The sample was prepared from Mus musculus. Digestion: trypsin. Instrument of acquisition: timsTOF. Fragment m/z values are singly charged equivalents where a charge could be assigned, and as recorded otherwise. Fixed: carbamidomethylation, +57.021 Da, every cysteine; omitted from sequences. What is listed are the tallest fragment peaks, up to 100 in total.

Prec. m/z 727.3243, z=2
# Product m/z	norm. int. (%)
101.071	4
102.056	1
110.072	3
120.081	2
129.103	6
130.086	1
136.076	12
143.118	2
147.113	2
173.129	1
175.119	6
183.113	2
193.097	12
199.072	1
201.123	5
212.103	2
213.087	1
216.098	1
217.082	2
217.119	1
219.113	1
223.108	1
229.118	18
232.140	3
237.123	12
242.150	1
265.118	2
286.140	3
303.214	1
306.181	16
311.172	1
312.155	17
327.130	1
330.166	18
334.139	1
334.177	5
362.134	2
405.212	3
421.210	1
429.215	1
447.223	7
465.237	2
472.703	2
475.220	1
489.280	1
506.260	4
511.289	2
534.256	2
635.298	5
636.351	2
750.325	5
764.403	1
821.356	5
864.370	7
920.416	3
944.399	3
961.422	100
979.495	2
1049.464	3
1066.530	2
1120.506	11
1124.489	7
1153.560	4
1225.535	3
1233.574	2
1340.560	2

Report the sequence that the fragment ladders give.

With m/z 727.3243 and charge 2+, the precursor has a neutral mass of 1452.634 Da.

The y-ion series, read from the C-terminus, with a start of 19.018 (water plus a proton):
y1 175.119: +156.101 = R
y3 405.212: +230.093 = perhaps E + T, or M + V (order unknown)
y4 506.260: +101.048 = T
y5 635.298: +129.038 = E
y6 750.325: +115.027 = D
y7 864.370: +114.045 = N
y8 961.422: +97.052 = P
y9 1124.489: +163.067 = Y
y10 1225.535: +101.046 = T
y11 1340.560: +115.025 = D
From the last y ion to the whole peptide (MH+): 113.08 = L/I

The b series is read from the N-terminus and starts from a proton (1.007):
b2 229.118: +228.111 = perhaps D + L/I, or E + V, or M + P (order unknown)
b3 330.166: +101.048 = T

What the steps support is LDTYPNDET{230.093}R; they leave the rest open. I and L are not distinguished.

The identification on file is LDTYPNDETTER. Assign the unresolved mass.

Gap 230.093 -> TE (230.090)
Whole peptide: calculated 1452.637 Da, measured 1452.634.

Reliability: 99%
Assignments: 175.119: y1; 405.212: y3; 506.260: y4; 635.298: y5; 750.325: y6; 864.370: y7; 961.422: y8; 1124.489: y9; 1225.535: y10; 1340.560: y11; 229.118: b2; 330.166: b3; 944.399: y8-17; 472.703: y8-17(2+); 312.155: b3-18; 475.220: b4-18; 201.123: a2; 199.072: int. DT-18; 212.103: int. PN; 217.082: int. DT; 237.123: int. TY-28; 265.118: int. TY; 327.130: int. PND; 102.056: imm E; 136.076: imm Y